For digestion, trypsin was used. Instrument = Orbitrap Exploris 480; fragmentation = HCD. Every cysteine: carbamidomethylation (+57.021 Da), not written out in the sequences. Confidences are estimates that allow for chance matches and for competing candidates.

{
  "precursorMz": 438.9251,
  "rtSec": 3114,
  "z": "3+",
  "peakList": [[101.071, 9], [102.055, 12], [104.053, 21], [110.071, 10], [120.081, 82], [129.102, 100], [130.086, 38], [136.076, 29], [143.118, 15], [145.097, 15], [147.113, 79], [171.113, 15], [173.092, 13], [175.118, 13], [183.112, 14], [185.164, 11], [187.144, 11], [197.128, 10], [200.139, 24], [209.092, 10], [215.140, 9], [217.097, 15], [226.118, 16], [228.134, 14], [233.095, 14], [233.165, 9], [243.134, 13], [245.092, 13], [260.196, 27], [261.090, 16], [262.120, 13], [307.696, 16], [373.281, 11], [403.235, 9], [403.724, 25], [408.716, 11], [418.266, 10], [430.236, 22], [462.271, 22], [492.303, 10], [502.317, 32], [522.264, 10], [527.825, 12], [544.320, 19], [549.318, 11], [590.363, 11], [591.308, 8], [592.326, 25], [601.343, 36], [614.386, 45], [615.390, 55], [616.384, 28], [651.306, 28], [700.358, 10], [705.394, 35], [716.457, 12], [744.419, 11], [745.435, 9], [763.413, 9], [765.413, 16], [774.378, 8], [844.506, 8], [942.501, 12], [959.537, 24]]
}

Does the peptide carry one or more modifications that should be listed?
No, none to report.

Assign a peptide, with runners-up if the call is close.
LNKDQTLEIIK 99%

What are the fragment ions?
{"101.071": "imm Q", "102.055": "imm E", "129.102": "y1-H2O", "130.086": "y1-NH3", "147.113": "y1", "187.144": "y3 2+", "200.139": "a2", "228.134": "b2", "260.196": "y2", "373.281": "y3", "502.317": "y4", "544.320": "y9 2+", "601.343": "y10 2+", "700.358": "b6", "716.457": "y6", "844.506": "y7", "959.537": "y8"}

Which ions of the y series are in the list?
y1, y2, y3, y4, y6, y7, y8, y9 and y10.